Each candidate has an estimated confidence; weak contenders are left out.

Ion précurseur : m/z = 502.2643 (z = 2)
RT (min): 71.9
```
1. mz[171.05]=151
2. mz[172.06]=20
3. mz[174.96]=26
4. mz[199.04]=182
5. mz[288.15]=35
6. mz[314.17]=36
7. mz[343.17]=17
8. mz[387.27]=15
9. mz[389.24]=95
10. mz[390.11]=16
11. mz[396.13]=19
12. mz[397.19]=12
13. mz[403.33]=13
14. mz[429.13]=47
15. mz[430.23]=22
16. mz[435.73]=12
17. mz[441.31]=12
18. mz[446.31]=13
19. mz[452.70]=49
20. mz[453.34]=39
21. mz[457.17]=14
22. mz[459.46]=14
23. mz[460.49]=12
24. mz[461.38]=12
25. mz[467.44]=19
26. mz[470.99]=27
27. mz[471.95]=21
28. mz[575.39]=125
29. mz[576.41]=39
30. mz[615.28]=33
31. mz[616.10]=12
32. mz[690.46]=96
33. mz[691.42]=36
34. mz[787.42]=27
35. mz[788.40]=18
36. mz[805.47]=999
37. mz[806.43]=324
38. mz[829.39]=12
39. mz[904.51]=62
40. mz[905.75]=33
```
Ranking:
#1 VVDDWTIR 0.99
Modified residues: none; Formula: C45H70N12O14; Monoisotopic mass: 1002.5134 Da; Precursor error: +0.6 ppm; Share of listed intensity explained: 85%
Peak identities:
- 171.05: a2
- 174.96: y1
- 199.04: b2
- 314.17: b3
- 389.24: y3
- 390.11: y3 isotope
- 429.13: b4
- 452.70: y7 2+
- 575.39: y4
- 576.41: y4 isotope
- 615.28: b5
- 616.10: b5 isotope
- 690.46: y5
- 691.42: y5 isotope
- 787.42: y6-H2O
- 805.47: y6
- 806.43: y6 isotope
- 904.51: y7

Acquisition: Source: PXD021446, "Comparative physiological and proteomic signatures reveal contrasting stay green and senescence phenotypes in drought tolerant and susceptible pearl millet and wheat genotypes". The study's record names Triticum aestivum and [Pennisetum] glaucum subsp. monodii. The peptides result from digestion with trypsin. Which instrument and fragmentation? LTQ Orbitrap Elite and CID. The fragment scans are low resolution (about ±0.5 m/z).